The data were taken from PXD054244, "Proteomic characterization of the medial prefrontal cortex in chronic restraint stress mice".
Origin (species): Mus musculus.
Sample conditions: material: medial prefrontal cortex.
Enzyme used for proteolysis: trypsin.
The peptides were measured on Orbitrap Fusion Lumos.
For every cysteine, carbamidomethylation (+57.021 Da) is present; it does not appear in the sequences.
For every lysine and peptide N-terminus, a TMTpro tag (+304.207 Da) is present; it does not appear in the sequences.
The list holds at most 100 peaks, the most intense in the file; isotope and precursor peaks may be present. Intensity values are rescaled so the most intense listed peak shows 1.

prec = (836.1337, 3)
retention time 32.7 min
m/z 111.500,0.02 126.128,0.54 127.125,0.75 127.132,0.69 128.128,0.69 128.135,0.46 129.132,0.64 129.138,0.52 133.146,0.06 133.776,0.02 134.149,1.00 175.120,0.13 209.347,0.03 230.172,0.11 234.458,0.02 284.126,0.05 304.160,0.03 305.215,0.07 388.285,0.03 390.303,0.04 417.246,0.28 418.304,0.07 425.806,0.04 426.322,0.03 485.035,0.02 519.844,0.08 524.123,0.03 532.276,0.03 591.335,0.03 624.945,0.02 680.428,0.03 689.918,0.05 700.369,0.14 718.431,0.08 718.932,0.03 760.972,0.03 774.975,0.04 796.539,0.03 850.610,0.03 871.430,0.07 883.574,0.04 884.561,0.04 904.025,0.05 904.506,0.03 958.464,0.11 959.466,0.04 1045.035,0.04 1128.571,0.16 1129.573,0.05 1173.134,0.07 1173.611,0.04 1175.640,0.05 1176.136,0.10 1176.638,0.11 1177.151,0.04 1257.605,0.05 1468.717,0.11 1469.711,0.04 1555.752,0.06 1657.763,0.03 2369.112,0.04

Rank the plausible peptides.
LKTSPNEGLSGNPADLER [0.99]

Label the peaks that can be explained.
126.128 -> reporter | 127.125 -> reporter | 127.132 -> reporter | 128.128 -> reporter | 128.135 -> reporter | 129.132 -> reporter | 129.138 -> reporter | 133.146 -> reporter | 134.149 -> reporter | 175.120 -> y1 | 284.126 -> int. PAD | 304.160 -> y2 | 305.215 -> intact tag | 390.303 -> a1 | 417.246 -> y3 | 418.304 -> b1 | 425.806 -> b2^2 | 519.844 -> b4^2 | 532.276 -> y4 | 689.918 -> b7^2 | 700.369 -> y6 | 718.431 -> b8^2 | 718.932 -> b8^2 iso1 | 774.975 -> b9^2 | 850.610 -> b2 | 871.430 -> y8 | 904.025 -> b12^2 | 958.464 -> y9 | 959.466 -> y9 iso1 | 1045.035 -> y17^2 | 1128.571 -> y11 | 1129.573 -> y11 iso1 | 1257.605 -> y12 | 1468.717 -> y14 | 1469.711 -> y14 iso1 | 1555.752 -> y15